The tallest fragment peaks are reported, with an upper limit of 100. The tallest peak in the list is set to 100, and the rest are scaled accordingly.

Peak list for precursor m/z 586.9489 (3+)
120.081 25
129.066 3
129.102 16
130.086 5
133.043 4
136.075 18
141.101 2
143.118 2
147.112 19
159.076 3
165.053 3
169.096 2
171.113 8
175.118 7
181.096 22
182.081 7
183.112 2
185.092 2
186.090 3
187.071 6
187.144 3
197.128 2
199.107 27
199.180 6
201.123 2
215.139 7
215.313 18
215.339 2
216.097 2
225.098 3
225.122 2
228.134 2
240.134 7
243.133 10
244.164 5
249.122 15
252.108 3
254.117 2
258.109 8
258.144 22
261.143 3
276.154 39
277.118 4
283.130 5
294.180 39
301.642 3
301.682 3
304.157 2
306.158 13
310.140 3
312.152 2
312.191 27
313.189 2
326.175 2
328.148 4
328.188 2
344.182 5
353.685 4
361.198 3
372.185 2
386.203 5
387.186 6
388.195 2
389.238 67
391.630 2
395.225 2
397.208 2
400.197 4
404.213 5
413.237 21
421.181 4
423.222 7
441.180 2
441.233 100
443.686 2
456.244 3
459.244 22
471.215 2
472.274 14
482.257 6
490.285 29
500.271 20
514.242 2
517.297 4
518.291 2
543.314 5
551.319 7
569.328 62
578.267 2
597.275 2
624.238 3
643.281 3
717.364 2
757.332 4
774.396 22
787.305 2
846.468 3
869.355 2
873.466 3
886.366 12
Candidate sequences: {"VYHNENEVGEAIQEK": 0.99}
Mods: none | Formula: C75H115N21O28 | Monoisotopic mass: 1757.8220 Da | Mass error: +1.6 ppm | Matched intensity: 23% | Bonds covered: 9 of 14 | Protein match: Aldo-keto reductase family 1 member B7 (Akr1b7, P21300) | Position in protein: 48-62 | Peptide ends: one end was not made by the enzyme | Order not shown by the fragments: V1-H3, N6-E7, G9-A11
Explained peaks:
147.112: y1
276.154: y2
404.213: y3
517.297: y4
774.396: y7
873.466: y8
400.197: b3
514.242: b4
643.281: b5
886.366: b7
443.686: b7^2+
129.102: y1-H2O
130.086: y1-NH3
258.144: y2-H2O
386.203: y3-H2O
387.186: y3-NH3
500.271: y4-NH3
258.109: internal GEA
136.075: immonium Y

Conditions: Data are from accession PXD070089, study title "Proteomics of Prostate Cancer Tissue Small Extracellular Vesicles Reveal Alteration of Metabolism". The sample derives from Mus musculus. Conditions of this sample: material: prostate tissue small extracellular vesicles; extract: ultracentrifugation with iodixanol density cushion. The protein sample was treated with trypsin for digestion. The measurements used Q Exactive HF as the mass spectrometer and HCD for fragmentation.